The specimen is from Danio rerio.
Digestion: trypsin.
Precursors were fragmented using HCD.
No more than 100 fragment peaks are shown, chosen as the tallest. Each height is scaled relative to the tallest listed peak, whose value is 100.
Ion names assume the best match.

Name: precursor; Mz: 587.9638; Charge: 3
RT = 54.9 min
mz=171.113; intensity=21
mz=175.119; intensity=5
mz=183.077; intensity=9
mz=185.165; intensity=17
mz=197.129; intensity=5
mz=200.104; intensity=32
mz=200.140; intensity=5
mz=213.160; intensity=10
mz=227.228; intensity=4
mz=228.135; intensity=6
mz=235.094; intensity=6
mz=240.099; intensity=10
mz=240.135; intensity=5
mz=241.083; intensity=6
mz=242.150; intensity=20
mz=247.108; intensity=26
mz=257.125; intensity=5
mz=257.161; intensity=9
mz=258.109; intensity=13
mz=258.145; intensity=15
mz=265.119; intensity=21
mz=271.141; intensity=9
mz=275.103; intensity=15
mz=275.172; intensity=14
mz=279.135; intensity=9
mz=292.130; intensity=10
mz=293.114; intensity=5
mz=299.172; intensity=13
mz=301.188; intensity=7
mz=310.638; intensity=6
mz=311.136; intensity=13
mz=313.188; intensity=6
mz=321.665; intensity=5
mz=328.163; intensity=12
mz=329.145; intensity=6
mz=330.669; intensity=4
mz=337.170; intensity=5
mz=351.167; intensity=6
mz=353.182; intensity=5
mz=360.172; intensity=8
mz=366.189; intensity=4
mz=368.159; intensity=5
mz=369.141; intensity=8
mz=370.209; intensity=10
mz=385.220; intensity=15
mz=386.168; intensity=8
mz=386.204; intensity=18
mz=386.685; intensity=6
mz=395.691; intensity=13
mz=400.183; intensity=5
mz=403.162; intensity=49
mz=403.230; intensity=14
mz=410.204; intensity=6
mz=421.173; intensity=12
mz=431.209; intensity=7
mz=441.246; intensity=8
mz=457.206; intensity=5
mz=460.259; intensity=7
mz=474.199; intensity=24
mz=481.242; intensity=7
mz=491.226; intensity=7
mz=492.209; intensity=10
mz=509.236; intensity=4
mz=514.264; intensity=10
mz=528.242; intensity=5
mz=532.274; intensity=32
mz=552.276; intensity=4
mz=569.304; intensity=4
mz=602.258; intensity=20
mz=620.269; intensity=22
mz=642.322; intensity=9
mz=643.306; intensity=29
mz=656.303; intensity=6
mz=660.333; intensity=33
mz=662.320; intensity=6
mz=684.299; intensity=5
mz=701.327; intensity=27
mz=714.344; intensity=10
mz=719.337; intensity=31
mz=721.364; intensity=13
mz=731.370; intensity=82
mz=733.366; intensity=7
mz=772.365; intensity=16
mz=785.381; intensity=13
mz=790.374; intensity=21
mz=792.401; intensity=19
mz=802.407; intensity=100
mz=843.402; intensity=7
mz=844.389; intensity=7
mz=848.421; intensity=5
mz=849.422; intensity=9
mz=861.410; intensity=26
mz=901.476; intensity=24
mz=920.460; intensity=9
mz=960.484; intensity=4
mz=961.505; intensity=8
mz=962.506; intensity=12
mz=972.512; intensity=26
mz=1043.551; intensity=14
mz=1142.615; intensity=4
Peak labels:
y2 +QK 275.172
y3 +Q 403.230
y4 +E 532.274
y5 +Q 660.333
y5++ 330.669
y6 +A 731.370
y6++ 366.189
y7 +A 802.407
y8 +V 901.476
y9 +A 972.512
y10 +A 1043.551
y11 +V 1142.615
b2 +EY 293.114
b3 +Q 421.173
b4 +A 492.209
b5 +Q 620.269
b6 +V 719.337
b7 +A 790.374
b8 +A 861.410
b9 +V 960.484
y2-H2O 257.161
y2-NH3 258.145
y3-H2O 385.220
y3-NH3 386.204
y4-H2O 514.264
y5-H2O 642.322
y5-NH3 643.306
y5-H2O++ 321.665
y6-NH3 714.344
y7-NH3 785.381
b2-H2O 275.103
b3-H2O 403.162
b4-H2O 474.199
b5-H2O 602.258
b6-H2O 701.327
b7-H2O 772.365
b8-H2O 843.402
b8-NH3 844.389
a2 265.119
int(VA) 171.113
int(QA) 200.104
int(QV-CO) 200.140
int(QV) 228.135
int(QE-H2O) 240.099
int(VAA) 242.150
int(QQ) 257.125
int(QE) 258.109
int(AAQ) 271.141
int(YQ) 292.130
int(AQV) 299.172
int(AQE-H2O) 311.136
int(AAVA) 313.188
int(QAQ) 328.163
int(AQE) 329.145
int(QEQ-H2O) 368.159
int(AQVA) 370.209
int(QEQ) 386.168
int(AAQE) 400.183
int(AQEQ) 457.206
int(YQAQ) 491.226
Candidate: EYQAQVAAVAAQEQQK
Conf.: 0.99
Error: +0.1 ppm; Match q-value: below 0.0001; From protein: Leucine-rich repeat-containing protein 59 (lrrc59, Q6NWG1); Position in protein: 200-215; Protein's organism: Danio rerio; Neutral mass: 1760.870 Da; Residues whose order the peaks leave open: E1-Y2, Q15-K16